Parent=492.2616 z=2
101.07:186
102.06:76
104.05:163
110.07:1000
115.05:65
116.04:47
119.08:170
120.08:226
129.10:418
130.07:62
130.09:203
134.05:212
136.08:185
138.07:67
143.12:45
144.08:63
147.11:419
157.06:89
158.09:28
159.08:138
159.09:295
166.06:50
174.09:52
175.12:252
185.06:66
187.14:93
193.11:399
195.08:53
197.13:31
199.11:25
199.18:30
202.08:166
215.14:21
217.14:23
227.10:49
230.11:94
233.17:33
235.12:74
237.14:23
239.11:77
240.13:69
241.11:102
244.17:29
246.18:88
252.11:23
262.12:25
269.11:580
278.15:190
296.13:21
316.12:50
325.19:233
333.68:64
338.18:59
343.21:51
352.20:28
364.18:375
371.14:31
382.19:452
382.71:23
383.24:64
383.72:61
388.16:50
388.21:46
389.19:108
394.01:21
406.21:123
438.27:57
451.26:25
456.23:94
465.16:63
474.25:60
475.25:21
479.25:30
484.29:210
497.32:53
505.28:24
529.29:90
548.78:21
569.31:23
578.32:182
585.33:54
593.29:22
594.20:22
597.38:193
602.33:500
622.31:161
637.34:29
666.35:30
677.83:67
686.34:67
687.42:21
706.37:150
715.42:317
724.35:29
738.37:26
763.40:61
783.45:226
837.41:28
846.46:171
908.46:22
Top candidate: HMIPVQMK
Confidence: secure
Calculated mass: 982.5092 Da
Mass error: -0.6 ppm
Intensity explained: 52%
Backbone bonds with an ion: 7 of 7
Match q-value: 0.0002
Protein: GDP-fucose protein O-fucosyltransferase 3 (FUT10, Q8AWB5)
Protein positions: 194-201
Measured neutral mass: 982.509 Da
Stretches of unproven order: none
Annotated peaks:
101.07 immonium Q
104.05 immonium M
110.07 immonium H
129.10 y1-H2O
130.09 y1-NH3
147.11 y1
197.13 int PV
240.13 b4++
241.11 a2
269.11 b2
278.15 y2
325.19 int PVQ
364.18 b3-H2O
382.19 b3
389.19 y3-NH3
406.21 y3
438.27 int IPVQ
456.23 int PVQM
479.25 b4
505.28 y4
578.32 b5
602.33 y5
706.37 b6
715.42 y6
837.41 b7
846.46 y7

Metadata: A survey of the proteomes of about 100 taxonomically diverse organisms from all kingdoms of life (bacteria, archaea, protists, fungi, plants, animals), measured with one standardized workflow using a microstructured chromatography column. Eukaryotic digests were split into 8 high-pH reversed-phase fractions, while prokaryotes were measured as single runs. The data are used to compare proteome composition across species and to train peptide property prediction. Sample details: organism: Gallus gallus; fraction: high-pH fraction 7. Enzyme used for proteolysis: trypsin. Run on Q Exactive, fragmented with HCD.